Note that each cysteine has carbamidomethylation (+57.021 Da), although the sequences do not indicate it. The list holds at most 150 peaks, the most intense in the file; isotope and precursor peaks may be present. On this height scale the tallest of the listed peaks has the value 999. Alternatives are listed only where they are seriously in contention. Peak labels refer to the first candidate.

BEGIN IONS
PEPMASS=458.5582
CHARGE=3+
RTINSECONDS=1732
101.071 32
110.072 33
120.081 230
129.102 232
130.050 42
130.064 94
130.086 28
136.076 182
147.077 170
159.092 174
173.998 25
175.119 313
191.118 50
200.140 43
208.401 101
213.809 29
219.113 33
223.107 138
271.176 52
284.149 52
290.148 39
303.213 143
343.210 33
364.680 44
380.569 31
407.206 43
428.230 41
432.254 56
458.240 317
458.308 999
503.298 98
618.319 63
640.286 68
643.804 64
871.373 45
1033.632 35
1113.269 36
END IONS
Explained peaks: Y immonium (136.076) | W immonium (159.092) | y1 (175.119) | a2 (223.107) | y2 (303.213) | b3 (407.206) | y3 (432.254) | y4 (503.298) | y5 (618.319) | b6 (871.373)
Leading candidate: SYRYWDAEKR
Posterior probability: 0.99
Mods: none
Monoisotopic mass: 1372.6524 Da
Precursor error: +0.3 ppm
Intensity explained: 30%
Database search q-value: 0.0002
Protein: Aspartate aminotransferase, cytoplasmic (GOT1, P17174)
Taxon: Homo sapiens
Residues the ladder does not order: S1-R3, Y4-W5

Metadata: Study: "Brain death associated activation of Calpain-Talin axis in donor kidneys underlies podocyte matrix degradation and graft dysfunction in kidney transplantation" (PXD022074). Sample organism: Homo sapiens. Sample details: run type: fraction series; material: kidney cortex biopsy, pooled; fraction: gel slice 15. For digestion, trypsin was used. The instrument was Q Exactive HF.